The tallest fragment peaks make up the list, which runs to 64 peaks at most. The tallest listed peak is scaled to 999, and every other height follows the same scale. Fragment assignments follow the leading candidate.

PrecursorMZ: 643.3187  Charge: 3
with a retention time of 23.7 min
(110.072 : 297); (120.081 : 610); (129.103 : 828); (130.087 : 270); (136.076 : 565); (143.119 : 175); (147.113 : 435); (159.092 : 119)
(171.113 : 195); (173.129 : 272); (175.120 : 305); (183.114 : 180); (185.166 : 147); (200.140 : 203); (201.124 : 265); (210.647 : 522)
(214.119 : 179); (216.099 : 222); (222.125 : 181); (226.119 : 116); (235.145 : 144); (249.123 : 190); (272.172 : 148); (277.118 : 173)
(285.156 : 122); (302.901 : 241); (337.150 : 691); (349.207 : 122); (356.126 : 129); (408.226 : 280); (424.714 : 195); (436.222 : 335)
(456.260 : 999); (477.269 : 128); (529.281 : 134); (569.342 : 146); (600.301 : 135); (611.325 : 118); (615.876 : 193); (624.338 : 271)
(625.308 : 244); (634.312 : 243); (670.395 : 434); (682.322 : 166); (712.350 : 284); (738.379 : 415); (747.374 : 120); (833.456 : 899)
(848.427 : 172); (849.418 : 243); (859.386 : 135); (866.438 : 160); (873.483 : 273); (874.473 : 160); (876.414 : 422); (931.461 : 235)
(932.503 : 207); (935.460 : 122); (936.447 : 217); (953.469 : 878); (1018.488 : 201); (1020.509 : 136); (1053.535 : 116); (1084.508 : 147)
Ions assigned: y1 at 147.113 | y3 at 349.207 | y4 at 477.269 | y5 at 624.338 | y6 at 738.379 | y7 at 866.438 | y8 at 953.469 | b2 at 277.118 | b6 at 747.374 | b7 at 876.414 | y1-H2O at 129.103 | y1-NH3 at 130.087 | y7-H2O at 848.427 | y7-NH3 at 849.418 | y7-H2O++ at 424.714 | y8-H2O at 935.460 | y8-NH3 at 936.447 | b7-NH3 at 859.386 | a2 at 249.123 | immonium F at 120.081
Best hit: FEKEVNEVSQNFQTTK (confident, 99%)
Monoisotopic mass: 1926.9323 Da | Precursor error: +1.0 ppm | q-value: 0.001 | Protein's organism: Homo sapiens | Observed mass: 1926.934 Da | Residues whose order the peaks leave open: F1-E2, K3-N6

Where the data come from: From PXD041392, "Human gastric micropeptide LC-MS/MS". The sample comes from Homo sapiens. The peptides result from digestion with trypsin. Instrument and fragmentation method: Orbitrap Fusion Lumos, HCD.